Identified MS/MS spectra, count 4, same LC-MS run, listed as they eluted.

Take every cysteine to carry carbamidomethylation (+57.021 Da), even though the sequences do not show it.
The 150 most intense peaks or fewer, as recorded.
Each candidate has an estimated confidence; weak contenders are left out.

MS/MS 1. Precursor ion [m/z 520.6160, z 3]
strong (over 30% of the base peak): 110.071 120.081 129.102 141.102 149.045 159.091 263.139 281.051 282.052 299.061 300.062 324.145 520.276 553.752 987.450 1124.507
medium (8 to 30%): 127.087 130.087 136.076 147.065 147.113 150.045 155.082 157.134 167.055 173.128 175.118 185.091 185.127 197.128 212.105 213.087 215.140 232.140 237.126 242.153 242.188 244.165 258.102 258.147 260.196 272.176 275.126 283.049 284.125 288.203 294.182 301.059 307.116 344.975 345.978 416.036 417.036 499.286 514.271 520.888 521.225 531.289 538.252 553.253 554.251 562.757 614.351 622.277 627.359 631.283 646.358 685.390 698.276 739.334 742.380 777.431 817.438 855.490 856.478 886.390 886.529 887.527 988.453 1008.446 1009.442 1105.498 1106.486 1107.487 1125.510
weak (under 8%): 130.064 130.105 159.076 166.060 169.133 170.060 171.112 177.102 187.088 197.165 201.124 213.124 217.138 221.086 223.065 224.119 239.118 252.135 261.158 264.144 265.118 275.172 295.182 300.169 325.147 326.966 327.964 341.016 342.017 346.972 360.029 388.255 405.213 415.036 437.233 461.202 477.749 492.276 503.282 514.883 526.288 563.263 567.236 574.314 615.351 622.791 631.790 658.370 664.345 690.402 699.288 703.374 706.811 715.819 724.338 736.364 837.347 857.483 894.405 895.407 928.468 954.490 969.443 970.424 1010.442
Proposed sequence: KLEQFPGGSIDLQK [strong, 90%]
Modifications: none; Elemental formula: C70H114N18O22; Calculated monoisotopic mass: 1558.8355 Da; Share of listed intensity explained: 13%
Labelled peaks: 120.081: immonium F, 129.102: y1-H2O, 130.087: y1-NH3, 130.105: y1-H2O isotope, 147.113: y1, 242.188: b2, 258.147: y2-NH3, 275.172: y2, 300.169: y5-NH3++, 388.255: y3, 499.286: b4, 503.282: y4, 531.289: y10++, 646.358: b5, 685.390: y6-H2O, 817.438: y8
Likely also present: IWDIGGQPR (2+, m/z 521.28): 175.118: y1, 514.271: y5, 627.359: y6, 742.380: y7, 928.468: y8

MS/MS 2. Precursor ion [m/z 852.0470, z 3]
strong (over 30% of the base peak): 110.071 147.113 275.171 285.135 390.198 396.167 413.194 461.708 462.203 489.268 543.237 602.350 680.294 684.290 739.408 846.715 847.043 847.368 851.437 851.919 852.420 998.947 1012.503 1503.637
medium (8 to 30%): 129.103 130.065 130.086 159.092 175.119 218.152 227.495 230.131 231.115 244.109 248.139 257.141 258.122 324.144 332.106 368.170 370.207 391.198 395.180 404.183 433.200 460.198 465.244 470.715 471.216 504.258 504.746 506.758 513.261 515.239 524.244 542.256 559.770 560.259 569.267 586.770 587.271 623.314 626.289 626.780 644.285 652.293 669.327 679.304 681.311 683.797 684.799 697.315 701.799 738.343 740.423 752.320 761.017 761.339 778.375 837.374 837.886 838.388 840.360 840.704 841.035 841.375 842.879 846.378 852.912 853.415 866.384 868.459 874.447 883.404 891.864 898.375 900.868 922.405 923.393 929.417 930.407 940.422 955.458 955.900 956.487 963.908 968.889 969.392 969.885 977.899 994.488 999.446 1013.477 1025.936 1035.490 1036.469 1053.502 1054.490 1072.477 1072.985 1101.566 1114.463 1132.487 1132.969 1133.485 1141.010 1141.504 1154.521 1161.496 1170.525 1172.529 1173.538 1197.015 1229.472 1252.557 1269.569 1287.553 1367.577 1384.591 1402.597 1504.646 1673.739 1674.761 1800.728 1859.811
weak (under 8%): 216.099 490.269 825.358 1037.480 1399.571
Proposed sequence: QFHFHWGAVNEWGSEHTVDDR [strong, 90%]
Modifications: none; Elemental formula: C115H152N34O34; Calculated monoisotopic mass: 2553.1210 Da; Share of listed intensity explained: 27%
Labelled peaks: 110.071: immonium H, 159.092: immonium W, 175.119: y1, 244.109: y4-NH3++, 248.139: a2, 258.122: b2-H2O, 395.180: b3-H2O, 396.167: b3-NH3, 413.194: b3, 433.200: b6-H2O++, 461.708: b7-H2O++, 462.203: b7-NH3++, 470.715: b7++, 471.216: int(FHW), 542.256: b4-H2O, 543.237: b4-NH3, 560.259: b4, 669.327: a5, 679.304: b5-H2O, 680.294: b5-NH3, 697.315: b5, 761.339: b12-H2O++, 846.378: precursor-NH3+++, 846.715: precursor-NH3+++ isotope, 847.043: precursor-NH3+++ 2nd isotope, 866.384: b6-NH3, 883.404: b6, 898.375: b15-NH3++, 922.405: b7-H2O, 923.393: b7-NH3, 929.417: y16++, 940.422: b7, 1025.936: b17++

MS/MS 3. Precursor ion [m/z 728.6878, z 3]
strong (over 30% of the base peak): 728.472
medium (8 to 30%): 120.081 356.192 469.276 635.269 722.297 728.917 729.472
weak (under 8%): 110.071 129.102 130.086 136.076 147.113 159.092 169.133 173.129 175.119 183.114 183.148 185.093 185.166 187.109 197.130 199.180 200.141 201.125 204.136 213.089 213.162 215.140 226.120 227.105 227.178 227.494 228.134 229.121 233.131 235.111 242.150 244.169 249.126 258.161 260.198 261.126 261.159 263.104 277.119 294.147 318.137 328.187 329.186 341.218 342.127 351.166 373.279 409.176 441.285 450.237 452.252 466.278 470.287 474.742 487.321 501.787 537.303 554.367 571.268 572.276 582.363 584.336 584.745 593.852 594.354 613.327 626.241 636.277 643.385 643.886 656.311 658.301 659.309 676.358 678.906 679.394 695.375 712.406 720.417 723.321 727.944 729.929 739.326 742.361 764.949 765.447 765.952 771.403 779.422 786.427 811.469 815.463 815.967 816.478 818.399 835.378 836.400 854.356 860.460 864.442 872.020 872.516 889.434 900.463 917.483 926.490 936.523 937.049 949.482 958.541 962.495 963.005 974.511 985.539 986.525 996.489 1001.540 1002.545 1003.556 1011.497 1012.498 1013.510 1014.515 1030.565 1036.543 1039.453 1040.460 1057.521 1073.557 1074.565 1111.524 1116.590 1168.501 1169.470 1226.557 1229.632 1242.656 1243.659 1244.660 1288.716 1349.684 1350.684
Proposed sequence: VKENIQVFDFELSPEDM[+15.9949]K [very strong, 99%]
Modifications: oxidation on M17; Elemental formula: C97H150N22O33S; Calculated monoisotopic mass: 2183.0456 Da; Share of listed intensity explained: 21%
Labelled peaks: 120.081: immonium F, 129.102: y1-H2O, 130.086: y1-NH3, 147.113: y1, 277.119: y2-NH3, 294.147: y2, 318.137: y5++, 341.218: int(IQV), 342.127: int(PED), 356.192: int(NIQ), 409.176: y3, 571.268: y5-CH4SO, 572.276: y5-CH4SO isotope, 584.336: b5, 635.269: y5, 636.277: y5 isotope, 658.301: y6-CH4SO, 659.309: y6-CH4SO isotope, 695.375: b6-NH3, 712.406: b6, 722.297: y6, 811.469: b7, 835.378: y7, 958.541: b8, 1073.557: b9, 1074.565: b9 isotope, 1349.684: b11, 1350.684: b11 isotope

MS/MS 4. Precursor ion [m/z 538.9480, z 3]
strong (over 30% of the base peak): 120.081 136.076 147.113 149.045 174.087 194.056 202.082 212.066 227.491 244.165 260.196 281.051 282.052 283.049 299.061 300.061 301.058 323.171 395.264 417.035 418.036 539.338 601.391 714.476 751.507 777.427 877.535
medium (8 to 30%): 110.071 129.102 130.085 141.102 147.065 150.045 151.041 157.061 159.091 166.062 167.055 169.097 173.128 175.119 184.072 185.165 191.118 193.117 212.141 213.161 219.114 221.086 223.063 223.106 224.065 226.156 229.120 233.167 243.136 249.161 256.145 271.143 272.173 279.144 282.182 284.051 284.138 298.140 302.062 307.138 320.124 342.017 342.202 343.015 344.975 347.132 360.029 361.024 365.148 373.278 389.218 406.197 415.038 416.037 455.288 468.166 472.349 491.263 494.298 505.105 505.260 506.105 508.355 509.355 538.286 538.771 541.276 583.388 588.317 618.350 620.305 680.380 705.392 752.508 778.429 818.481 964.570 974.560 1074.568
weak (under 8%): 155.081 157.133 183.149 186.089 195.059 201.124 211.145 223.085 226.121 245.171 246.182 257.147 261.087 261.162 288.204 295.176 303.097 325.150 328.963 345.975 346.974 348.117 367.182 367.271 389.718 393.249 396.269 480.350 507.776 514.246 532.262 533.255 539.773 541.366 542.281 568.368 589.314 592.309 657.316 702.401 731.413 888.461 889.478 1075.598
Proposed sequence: FAPPQPAEPWTFVK [strong, 90%]
Modifications: none; Elemental formula: C80H111N17O19; Calculated monoisotopic mass: 1613.8242 Da; Share of listed intensity explained: 12%
Labelled peaks: 120.081: immonium F, 129.102: y1-H2O, 130.085: y1-NH3, 147.113: y1, 159.091: immonium W, 191.118: a2, 219.114: b2, 246.182: y2, 389.218: y6++, 389.718: y6++ isotope, 393.249: y3, 494.298: y4, 541.276: b5, 542.281: b5 isotope, 680.380: y5, 777.427: y6, 778.429: y6 isotope, 888.461: y7-H2O, 1074.568: y9
Likely also present: NSYLEVLLK (2+, m/z 539.81): 202.082: b2, 260.196: y2, 365.148: b3, 373.278: y3, 472.349: y4, 601.391: y5, 714.476: y6, 877.535: y7, 964.570: y8

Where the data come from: Species: Bos taurus. The sample: strain: Holstein; material: rumen epithelium. The peptides come from proteins digested with trypsin. Note that the data were acquired on Q Exactive HF with HCD fragmentation.